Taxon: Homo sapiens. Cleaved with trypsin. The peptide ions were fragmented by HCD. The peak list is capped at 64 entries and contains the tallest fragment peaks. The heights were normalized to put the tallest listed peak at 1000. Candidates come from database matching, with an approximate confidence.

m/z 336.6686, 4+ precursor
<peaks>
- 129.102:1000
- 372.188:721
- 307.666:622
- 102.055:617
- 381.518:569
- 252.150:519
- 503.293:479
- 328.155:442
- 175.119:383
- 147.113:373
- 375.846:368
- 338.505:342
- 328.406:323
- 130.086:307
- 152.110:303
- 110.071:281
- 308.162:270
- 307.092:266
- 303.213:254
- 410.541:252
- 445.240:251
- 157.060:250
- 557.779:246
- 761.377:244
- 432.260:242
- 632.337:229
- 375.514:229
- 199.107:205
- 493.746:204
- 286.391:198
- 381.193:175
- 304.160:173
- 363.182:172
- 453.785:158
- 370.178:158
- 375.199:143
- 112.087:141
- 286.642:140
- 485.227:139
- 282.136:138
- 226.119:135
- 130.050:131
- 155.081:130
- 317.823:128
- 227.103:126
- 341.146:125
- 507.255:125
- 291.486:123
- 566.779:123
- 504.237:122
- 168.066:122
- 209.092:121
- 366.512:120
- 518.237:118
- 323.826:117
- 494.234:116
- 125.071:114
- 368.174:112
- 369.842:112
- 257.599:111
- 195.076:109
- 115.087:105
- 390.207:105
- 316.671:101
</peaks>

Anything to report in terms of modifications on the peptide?
No, none to report.

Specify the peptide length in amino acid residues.
It has 11 residues.

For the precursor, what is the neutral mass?
It comes to 1342.645 Da, via (m/z − 1.00728) × 4.

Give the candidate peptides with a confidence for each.
1) NPENKEEAERK | 99%

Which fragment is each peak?
y1-H2O (129.10); y6-H2O++ (372.19); y5-H2O++ (307.67); Imm-E (102.06); y4++ (252.15); y4 (503.29); y1 (147.11); y1-NH3 (130.09); y2++ (152.11); y5-NH3++ (308.16); y2 (303.21); y10+++ (410.54); y7++ (445.24); y9-H2O++ (557.78); y6 (761.38); y3 (432.26); y5 (632.34); y8-NH3++ (493.75); y6++ (381.19); Imm-R-NH3 (112.09); b3 (341.15); y9++ (566.78); b2-NH3 (195.08); y5++ (316.67)

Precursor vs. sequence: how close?
Error in ppm: -1.8 (calculated m/z 336.6692).